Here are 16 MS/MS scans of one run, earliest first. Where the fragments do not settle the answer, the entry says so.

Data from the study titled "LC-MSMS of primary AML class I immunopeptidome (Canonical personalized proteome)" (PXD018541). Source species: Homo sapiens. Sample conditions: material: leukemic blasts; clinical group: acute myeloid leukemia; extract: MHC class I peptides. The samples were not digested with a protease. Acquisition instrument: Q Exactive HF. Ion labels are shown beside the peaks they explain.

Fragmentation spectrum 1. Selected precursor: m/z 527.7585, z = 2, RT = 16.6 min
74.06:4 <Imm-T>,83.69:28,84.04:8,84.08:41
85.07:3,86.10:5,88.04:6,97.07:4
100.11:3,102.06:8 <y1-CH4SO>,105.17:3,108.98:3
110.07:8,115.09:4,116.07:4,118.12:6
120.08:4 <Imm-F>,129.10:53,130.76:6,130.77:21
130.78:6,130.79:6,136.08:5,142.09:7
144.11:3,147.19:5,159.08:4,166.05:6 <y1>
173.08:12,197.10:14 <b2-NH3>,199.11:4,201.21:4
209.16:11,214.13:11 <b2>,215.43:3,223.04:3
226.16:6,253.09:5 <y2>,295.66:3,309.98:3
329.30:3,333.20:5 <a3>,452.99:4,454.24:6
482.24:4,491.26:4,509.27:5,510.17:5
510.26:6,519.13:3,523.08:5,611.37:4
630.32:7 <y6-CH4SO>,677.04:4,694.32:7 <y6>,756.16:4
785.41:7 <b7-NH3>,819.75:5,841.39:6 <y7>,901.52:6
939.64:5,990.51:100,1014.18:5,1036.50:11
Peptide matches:
- GRFPRSTSM(+15.99), probability 0.90

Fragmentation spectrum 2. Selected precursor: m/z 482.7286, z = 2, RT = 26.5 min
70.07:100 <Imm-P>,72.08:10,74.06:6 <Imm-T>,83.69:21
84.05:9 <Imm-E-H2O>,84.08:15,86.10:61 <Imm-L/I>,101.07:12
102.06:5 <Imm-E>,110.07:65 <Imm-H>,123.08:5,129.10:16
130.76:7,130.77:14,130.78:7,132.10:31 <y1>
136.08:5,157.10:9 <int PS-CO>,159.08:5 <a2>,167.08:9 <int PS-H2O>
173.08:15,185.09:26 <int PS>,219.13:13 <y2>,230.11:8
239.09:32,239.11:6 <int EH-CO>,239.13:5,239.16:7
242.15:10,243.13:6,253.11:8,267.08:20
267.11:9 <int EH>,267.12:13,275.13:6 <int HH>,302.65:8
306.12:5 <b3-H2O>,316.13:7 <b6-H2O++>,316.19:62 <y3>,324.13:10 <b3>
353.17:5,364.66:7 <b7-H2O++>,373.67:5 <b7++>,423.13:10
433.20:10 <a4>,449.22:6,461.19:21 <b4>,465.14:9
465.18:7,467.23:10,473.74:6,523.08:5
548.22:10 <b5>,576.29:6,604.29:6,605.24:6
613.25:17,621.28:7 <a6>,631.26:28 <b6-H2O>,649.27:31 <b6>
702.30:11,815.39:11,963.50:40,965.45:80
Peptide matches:
- GEHHSTPSL, probability 0.99

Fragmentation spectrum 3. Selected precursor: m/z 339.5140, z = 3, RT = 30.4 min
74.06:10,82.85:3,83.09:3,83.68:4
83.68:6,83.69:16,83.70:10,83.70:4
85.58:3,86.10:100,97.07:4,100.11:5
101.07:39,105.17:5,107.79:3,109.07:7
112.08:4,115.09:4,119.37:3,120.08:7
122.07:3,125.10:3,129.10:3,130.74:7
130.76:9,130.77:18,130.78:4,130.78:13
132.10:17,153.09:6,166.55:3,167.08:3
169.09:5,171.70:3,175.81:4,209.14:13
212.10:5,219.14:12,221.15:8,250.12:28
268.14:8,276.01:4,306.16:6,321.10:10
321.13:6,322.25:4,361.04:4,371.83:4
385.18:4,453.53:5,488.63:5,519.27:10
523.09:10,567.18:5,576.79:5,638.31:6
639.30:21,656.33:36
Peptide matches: unassigned

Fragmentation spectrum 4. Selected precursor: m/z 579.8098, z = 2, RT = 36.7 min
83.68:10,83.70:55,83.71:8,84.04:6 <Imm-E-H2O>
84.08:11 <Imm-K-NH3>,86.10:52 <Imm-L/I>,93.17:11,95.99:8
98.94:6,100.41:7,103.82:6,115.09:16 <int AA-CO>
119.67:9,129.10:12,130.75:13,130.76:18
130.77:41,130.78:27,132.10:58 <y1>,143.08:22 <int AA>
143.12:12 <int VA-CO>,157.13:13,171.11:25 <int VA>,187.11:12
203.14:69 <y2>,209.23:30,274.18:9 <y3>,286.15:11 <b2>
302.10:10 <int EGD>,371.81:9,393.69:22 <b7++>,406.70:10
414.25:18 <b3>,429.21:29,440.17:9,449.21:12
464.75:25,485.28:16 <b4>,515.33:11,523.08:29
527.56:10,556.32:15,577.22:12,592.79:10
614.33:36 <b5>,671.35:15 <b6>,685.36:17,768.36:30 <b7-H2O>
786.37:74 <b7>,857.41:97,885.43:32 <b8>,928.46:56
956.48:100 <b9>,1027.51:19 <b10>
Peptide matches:
- REKAEGDVAAL, probability 0.99

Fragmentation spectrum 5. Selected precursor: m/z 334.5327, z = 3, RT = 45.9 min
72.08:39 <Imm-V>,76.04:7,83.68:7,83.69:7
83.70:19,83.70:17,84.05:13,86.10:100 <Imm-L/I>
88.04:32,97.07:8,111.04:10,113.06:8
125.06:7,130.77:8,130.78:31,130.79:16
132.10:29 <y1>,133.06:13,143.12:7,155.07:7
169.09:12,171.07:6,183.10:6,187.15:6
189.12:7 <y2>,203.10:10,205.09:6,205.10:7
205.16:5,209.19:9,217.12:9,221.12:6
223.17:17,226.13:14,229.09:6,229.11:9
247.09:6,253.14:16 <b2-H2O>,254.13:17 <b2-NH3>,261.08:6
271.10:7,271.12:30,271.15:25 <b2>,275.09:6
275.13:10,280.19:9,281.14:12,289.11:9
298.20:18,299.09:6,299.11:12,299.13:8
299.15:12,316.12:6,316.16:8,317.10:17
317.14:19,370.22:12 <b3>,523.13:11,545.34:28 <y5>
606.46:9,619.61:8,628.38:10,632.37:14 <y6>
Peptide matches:
- NRVSSRLGL, probability 0.98

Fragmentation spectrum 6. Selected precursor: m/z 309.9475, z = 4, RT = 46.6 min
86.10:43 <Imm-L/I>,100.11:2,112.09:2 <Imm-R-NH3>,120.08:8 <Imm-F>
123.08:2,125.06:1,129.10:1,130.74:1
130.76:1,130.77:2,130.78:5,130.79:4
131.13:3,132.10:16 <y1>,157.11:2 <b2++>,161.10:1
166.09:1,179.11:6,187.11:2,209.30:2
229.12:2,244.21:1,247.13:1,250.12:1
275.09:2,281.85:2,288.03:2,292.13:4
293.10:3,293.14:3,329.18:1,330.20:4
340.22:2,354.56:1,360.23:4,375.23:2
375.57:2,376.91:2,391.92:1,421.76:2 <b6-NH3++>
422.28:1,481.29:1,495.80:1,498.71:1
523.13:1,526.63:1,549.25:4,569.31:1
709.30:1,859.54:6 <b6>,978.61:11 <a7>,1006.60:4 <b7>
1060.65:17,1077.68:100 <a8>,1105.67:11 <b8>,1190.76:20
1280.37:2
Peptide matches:
- RRYVRKFVL, probability 0.95

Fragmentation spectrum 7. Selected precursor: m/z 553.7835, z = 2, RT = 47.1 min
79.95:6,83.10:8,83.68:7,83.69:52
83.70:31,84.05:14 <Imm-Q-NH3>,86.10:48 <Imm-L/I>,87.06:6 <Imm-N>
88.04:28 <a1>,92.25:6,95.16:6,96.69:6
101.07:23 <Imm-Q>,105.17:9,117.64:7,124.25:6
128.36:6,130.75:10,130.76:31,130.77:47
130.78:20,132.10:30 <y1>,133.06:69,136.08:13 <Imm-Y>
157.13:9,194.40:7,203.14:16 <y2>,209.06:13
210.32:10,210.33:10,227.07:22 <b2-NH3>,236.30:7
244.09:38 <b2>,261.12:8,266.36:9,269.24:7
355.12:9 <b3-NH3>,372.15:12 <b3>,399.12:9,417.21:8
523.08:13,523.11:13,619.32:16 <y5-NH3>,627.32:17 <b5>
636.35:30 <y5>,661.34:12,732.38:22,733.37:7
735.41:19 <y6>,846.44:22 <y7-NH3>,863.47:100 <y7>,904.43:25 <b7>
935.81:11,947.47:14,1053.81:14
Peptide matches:
- DQQVRYNAL, probability 0.99

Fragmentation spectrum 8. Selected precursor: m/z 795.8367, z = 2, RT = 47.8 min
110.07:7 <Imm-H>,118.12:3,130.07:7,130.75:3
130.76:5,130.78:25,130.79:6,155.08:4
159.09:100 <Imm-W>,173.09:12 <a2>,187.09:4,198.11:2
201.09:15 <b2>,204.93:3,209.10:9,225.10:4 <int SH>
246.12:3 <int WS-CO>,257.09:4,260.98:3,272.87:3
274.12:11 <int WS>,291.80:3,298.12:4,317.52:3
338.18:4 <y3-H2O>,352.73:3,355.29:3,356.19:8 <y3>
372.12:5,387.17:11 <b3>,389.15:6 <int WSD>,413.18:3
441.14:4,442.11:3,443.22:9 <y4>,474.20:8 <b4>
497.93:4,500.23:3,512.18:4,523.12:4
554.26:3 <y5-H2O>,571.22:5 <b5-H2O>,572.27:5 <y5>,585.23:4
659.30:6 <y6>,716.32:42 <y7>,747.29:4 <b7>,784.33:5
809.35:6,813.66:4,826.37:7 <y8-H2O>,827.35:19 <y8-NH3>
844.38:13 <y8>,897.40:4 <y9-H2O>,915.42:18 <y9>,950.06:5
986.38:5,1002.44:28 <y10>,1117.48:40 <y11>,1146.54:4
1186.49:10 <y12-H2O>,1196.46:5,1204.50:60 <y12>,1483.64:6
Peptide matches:
- AEWSDSAQGSESHSL, probability 0.99

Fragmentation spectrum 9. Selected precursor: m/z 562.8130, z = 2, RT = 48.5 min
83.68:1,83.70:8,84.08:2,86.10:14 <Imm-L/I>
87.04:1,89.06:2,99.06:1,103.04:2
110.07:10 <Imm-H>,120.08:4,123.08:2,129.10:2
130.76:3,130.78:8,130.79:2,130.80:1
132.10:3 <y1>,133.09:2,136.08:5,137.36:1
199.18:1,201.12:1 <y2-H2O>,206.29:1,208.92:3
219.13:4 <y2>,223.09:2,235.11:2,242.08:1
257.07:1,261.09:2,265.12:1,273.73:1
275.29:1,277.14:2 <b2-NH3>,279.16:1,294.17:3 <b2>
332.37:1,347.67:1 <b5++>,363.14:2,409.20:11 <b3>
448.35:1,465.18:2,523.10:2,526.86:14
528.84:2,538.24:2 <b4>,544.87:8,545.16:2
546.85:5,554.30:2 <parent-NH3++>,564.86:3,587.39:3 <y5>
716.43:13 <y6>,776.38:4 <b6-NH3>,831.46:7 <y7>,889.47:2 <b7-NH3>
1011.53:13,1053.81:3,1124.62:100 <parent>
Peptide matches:
- HRDERVLSL, probability 0.99

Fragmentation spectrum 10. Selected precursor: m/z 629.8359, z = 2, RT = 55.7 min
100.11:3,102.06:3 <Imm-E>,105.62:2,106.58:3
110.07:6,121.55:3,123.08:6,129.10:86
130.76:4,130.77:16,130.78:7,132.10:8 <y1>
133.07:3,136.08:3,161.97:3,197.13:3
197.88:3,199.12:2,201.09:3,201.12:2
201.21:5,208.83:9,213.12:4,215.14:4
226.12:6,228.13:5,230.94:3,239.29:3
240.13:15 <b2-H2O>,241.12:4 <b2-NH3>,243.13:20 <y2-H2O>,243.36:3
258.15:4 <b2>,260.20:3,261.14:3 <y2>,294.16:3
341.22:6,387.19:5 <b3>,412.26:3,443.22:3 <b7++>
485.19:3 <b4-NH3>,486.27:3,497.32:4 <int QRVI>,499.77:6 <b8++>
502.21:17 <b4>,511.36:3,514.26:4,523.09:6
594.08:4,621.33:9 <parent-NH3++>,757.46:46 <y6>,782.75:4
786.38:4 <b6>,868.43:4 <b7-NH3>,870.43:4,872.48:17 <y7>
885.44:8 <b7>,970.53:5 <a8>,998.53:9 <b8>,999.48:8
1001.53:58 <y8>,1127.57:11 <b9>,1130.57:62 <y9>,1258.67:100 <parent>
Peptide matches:
- KEEDQRVIEL, probability 0.99

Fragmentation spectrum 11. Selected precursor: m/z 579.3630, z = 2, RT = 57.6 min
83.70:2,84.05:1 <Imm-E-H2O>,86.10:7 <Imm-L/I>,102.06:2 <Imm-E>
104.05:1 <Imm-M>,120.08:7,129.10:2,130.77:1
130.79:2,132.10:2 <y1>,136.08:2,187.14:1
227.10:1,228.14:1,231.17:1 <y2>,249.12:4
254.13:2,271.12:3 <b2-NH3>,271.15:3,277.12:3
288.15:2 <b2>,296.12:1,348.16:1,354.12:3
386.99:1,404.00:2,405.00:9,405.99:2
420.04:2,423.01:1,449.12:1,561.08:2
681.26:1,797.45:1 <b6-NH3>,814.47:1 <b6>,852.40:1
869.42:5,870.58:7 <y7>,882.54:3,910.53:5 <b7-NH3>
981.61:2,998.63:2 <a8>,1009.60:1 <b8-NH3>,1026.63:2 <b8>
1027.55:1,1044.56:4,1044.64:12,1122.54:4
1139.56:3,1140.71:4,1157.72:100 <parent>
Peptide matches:
- MRKIREIVL, probability 0.90

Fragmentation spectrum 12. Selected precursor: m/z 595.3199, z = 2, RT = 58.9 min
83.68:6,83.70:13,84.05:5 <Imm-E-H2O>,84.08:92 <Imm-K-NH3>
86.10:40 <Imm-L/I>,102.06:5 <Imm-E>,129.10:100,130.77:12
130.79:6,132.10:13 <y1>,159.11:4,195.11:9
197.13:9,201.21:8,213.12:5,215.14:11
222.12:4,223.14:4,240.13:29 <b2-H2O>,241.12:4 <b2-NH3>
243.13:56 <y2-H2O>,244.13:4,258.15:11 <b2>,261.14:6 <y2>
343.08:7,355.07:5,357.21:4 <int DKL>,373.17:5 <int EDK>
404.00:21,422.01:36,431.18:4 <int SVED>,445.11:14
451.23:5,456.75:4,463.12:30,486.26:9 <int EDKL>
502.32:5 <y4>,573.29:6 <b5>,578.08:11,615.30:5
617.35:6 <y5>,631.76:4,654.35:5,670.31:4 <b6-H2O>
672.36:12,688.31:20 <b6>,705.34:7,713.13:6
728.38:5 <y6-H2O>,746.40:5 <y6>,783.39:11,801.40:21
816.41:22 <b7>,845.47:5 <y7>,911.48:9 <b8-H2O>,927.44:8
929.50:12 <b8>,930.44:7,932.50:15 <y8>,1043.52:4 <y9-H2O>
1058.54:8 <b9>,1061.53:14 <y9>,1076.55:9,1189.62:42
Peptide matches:
- KESVEDKLEL, probability 0.99

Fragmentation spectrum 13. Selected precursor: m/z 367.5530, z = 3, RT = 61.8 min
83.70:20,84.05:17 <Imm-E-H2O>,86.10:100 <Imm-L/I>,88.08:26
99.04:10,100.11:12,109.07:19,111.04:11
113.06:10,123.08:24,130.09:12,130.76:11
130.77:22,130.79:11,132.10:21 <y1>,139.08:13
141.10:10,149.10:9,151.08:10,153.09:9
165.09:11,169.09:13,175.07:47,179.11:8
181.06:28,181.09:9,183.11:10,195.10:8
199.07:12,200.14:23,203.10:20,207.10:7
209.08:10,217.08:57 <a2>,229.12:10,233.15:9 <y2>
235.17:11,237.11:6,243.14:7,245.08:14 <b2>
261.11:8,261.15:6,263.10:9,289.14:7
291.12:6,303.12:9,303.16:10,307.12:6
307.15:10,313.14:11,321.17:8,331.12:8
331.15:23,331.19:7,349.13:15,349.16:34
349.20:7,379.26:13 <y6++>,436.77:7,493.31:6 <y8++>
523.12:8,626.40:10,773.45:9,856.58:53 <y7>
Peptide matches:
- DEVLRRVTL, probability 0.99

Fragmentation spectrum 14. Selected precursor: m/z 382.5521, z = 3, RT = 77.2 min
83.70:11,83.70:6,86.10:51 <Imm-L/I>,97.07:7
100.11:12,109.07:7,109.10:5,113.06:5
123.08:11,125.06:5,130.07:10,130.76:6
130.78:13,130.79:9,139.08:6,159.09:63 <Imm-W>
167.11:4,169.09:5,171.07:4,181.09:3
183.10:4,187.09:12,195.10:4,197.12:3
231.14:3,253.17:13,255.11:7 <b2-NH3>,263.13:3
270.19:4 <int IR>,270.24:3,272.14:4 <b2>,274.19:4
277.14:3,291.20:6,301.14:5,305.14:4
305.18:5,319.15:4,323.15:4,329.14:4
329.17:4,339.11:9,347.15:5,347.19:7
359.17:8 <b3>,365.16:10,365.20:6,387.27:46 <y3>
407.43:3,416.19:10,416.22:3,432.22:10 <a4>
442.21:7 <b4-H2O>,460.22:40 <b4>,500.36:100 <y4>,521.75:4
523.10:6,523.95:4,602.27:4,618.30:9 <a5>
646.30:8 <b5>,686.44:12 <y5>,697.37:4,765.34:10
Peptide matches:
- DRSTWIRVI, probability 0.99

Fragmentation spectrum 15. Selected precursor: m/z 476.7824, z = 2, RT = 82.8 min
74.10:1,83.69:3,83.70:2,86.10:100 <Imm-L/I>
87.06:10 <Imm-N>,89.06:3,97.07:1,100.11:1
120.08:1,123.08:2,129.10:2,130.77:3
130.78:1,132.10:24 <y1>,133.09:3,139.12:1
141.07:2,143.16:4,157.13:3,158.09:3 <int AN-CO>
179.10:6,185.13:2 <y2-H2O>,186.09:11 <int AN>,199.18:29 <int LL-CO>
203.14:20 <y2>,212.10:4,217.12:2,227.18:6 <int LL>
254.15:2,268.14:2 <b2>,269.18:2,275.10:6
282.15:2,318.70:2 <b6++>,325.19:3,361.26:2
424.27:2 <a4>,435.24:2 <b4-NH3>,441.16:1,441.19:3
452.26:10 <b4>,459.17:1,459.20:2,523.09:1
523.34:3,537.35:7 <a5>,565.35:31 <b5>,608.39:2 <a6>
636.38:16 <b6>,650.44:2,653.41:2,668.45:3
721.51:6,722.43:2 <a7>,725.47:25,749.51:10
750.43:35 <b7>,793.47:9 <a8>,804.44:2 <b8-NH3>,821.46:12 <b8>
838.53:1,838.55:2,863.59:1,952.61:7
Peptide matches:
- (-17.03)-QRALLANAL, probability 0.99

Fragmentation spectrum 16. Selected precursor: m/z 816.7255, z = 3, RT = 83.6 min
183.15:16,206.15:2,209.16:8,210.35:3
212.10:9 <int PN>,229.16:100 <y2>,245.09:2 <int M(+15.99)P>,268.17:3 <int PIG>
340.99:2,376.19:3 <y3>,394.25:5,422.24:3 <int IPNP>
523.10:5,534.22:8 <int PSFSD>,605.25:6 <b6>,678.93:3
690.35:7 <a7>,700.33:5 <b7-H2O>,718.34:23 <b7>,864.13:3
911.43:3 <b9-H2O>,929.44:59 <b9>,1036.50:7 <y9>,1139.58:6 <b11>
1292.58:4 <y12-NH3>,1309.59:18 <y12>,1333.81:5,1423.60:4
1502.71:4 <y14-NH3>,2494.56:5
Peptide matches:
- APSFSDIPNPIGSENSEKTTM(+15.99)PL, probability 0.90